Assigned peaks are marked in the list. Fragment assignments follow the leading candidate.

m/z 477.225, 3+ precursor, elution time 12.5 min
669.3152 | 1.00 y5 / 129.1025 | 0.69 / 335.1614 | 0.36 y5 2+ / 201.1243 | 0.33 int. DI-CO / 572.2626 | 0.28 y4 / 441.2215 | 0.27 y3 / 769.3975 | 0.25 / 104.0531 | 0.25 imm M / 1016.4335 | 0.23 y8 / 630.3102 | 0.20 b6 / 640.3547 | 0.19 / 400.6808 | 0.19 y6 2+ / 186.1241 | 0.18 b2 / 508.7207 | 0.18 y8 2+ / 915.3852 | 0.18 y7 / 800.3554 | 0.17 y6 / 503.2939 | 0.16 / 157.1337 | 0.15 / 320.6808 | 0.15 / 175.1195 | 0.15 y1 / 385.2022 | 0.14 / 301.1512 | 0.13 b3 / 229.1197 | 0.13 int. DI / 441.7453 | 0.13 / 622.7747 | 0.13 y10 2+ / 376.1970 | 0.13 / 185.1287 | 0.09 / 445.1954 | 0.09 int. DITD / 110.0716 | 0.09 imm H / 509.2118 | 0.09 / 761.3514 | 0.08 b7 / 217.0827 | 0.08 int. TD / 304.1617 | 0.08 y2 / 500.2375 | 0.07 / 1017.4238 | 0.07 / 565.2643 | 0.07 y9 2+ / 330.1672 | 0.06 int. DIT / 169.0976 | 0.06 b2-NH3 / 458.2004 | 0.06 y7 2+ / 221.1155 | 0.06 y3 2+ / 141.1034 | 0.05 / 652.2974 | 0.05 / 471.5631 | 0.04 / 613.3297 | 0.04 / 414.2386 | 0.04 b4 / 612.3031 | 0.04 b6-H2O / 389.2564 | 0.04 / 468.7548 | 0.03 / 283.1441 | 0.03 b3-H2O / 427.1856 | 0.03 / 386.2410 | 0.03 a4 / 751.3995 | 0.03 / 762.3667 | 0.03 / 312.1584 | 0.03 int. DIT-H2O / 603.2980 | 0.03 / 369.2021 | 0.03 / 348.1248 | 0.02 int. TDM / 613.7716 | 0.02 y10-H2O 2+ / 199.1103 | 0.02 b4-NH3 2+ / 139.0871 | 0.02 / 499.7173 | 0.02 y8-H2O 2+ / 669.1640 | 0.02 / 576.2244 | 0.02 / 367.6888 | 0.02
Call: GKDITDMPMHER
Est. probability: 99%
PTMs: none | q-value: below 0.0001 | Source protein: ABC transporter ATP-binding protein (MMP1168, Q6LY25) | Protein positions: 64-75

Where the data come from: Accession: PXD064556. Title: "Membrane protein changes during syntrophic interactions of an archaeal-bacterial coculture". The study covers Nitratidesulfovibrio vulgaris str. Hildenborough and Methanococcus maripaludis S2. The sample: treatment: monoculture; material: whole cells; medium: CCMA medium, anaerobic, 37 °C; time: stationary phase. Protease used: trypsin. MS instrument: Orbitrap Exploris 480 | fragmentation: HCD.